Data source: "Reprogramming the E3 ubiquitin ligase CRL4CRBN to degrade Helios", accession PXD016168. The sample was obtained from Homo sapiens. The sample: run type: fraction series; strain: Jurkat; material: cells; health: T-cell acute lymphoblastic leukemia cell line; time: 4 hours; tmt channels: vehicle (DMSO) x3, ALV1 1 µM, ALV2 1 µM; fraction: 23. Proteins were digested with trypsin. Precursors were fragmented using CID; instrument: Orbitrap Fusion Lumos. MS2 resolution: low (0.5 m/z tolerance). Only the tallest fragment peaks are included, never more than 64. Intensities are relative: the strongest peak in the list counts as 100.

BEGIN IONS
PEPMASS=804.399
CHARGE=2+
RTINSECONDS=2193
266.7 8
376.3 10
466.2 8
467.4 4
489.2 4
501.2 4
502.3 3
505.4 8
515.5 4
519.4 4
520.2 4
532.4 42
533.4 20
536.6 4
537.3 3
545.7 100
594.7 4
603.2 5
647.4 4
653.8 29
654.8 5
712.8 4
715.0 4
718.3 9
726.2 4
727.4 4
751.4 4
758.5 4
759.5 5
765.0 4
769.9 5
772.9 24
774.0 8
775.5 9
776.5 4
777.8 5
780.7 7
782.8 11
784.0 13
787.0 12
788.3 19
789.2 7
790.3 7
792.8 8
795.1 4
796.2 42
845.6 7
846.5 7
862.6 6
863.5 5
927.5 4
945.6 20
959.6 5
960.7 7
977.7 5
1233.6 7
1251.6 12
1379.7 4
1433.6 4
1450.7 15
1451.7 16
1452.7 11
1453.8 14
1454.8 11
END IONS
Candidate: (+42.01)-METDLNSQDRK(+229.16)
Conf.: very strong
Other candidates: none found
Mods: acetylation on the N-terminus and a TMT 6/10/11-plex tag on K11; Molecular formula: C62[13C]4H111N18[15N]O25S; Calculated monoisotopic mass: 1606.7824 Da; Backbone bonds with an ion: 7 of 10; Organism: Homo sapiens; Order not shown by the fragments: M1-E2, T3-D4, L5-N6
Fragment ions: y1 (376.3) | b4-H2O (501.2) | y2-NH3 (515.5) | b4 (519.4) | y2 (532.4) | y2 13C (533.4) | y7^2+ (545.7) | y3 (647.4) | y9^2+ (653.8) | y10^2+ or a6 (718.3) | y4-NH3 (758.5) | y4 (775.5) | y4 13C (776.5) | y5-NH3 (845.6) | y5 (862.6) | y6-NH3 (959.6)